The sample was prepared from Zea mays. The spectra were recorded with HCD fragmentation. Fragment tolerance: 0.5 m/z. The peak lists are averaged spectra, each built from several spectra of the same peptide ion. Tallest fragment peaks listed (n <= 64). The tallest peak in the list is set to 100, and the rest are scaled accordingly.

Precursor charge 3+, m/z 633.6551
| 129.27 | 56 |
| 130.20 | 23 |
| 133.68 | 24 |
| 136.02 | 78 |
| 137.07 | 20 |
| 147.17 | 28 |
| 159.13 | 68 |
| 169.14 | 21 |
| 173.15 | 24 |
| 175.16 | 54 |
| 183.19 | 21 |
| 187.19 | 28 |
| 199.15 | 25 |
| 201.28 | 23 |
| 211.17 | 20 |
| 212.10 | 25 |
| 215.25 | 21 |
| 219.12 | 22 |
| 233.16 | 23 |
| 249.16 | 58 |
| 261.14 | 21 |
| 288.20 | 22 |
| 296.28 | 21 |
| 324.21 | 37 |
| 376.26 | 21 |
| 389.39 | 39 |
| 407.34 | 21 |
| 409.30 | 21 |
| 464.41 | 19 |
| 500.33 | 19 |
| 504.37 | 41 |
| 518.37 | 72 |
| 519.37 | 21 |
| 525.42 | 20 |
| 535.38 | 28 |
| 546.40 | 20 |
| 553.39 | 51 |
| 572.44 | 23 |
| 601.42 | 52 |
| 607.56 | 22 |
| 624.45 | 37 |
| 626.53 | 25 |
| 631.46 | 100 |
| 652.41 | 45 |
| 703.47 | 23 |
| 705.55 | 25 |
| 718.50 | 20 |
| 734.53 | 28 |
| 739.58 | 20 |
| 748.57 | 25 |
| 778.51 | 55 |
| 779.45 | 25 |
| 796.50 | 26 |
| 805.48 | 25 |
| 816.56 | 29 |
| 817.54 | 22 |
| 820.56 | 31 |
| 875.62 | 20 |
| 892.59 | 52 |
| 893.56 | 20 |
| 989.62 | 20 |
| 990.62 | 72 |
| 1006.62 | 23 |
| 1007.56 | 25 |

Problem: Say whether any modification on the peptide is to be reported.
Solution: No, none.

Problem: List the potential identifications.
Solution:
- HWGTAVSGPNNFIETLR [0.99]

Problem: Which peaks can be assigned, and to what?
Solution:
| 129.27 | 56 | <?>
| 130.20 | 23 | <?>
| 133.68 | 24 | <?>
| 136.02 | 78 | <?>
| 137.07 | 20 | <?>
| 147.17 | 28 | <?>
| 159.13 | 68 | <Imm-W>
| 169.14 | 21 | <?>
| 173.15 | 24 | <?>
| 175.16 | 54 | <y1>
| 183.19 | 21 | <?>
| 187.19 | 28 | <?>
| 199.15 | 25 | <?>
| 201.28 | 23 | <?>
| 211.17 | 20 | <?>
| 212.10 | 25 | <?>
| 215.25 | 21 | <?>
| 219.12 | 22 | <?>
| 233.16 | 23 | <?>
| 249.16 | 58 | <?>
| 261.14 | 21 | <?>
| 288.20 | 22 | <y2>
| 296.28 | 21 | <a2>
| 324.21 | 37 | <b2>
| 376.26 | 21 | <?>
| 389.39 | 39 | <y3>
| 407.34 | 21 | <?>
| 409.30 | 21 | <?>
| 464.41 | 19 | <?>
| 500.33 | 19 | <y4-18>
| 504.37 | 41 | <?>
| 518.37 | 72 | <y4>
| 519.37 | 21 | <y4 M+1>
| 525.42 | 20 | <?>
| 535.38 | 28 | <b5-18>
| 546.40 | 20 | <?>
| 553.39 | 51 | <b5>
| 572.44 | 23 | <?>
| 601.42 | 52 | <?>
| 607.56 | 22 | <?>
| 624.45 | 37 | <y11(2+)>
| 626.53 | 25 | <?>
| 631.46 | 100 | <y5>
| 652.41 | 45 | <b6>
| 703.47 | 23 | <?>
| 705.55 | 25 | <?>
| 718.50 | 20 | <?>
| 734.53 | 28 | <?>
| 739.58 | 20 | <b7>
| 748.57 | 25 | <?>
| 778.51 | 55 | <y6>
| 779.45 | 25 | <y6 M+1>
| 796.50 | 26 | <b8>
| 805.48 | 25 | <?>
| 816.56 | 29 | <?>
| 817.54 | 22 | <?>
| 820.56 | 31 | <?>
| 875.62 | 20 | <?>
| 892.59 | 52 | <y7>
| 893.56 | 20 | <?>
| 989.62 | 20 | <y8-17 or b10-18>
| 990.62 | 72 | <?>
| 1006.62 | 23 | <y8>
| 1007.56 | 25 | <b10>

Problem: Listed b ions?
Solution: b2, b5, b6, b7, b8 and b10.

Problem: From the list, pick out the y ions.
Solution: y1, y2, y3, y4, y5, y6, y7, y8 and y11.

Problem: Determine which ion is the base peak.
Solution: Ion: y5. m/z: 631.46. Corresponds to the last 5 residues (IETLR), charge 1+.